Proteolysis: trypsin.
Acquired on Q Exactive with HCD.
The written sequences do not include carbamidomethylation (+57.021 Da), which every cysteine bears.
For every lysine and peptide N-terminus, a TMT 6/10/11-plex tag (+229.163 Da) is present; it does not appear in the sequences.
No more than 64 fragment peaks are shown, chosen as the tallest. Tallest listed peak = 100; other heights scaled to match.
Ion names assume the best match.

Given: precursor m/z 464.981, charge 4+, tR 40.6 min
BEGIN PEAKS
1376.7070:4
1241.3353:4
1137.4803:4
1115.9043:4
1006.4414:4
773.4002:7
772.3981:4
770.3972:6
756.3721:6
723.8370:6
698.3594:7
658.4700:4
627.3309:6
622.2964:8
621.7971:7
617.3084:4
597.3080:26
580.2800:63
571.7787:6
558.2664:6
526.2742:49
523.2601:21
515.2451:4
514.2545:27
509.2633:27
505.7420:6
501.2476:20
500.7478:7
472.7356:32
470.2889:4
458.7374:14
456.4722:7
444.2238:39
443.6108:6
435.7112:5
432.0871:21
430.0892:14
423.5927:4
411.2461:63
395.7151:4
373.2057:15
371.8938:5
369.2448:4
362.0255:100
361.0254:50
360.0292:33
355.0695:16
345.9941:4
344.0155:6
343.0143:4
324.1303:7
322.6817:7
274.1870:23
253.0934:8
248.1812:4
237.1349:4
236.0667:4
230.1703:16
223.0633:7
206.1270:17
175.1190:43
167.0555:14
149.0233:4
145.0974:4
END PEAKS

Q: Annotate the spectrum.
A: 175.1190: y1 +R, 274.1870: y2 +V, 411.2461: y3 +H, 206.1270: y3^2, 526.2742: y4 +D, 597.3080: y5 +A, 698.3594: y6 +T, 322.6817: b3^2 +REE, 773.4002: b4 +E, 444.2238: b5^2 +N, 472.7356: b6^2 +G, 523.2601: b7^2 +T, 580.2800: b8^2 +N, 723.8370: b11^2 +TAD, 627.3309: b3-17, 756.3721: b4-17, 435.7112: b5-17^2, 514.2545: b7-18^2, 621.7971: b9-18^2, 622.2964: b9-17^2, 237.1349: int(HV), 253.0934: int(DH), 324.1303: int(ADH), 230.1703: tag ion

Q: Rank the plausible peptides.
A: REEENGTNTADHVR (99%)

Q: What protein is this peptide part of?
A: Ral GTPase-activating protein subunit alpha-1 (RALGAPA1, Q6GYQ0), residues 481 to 494.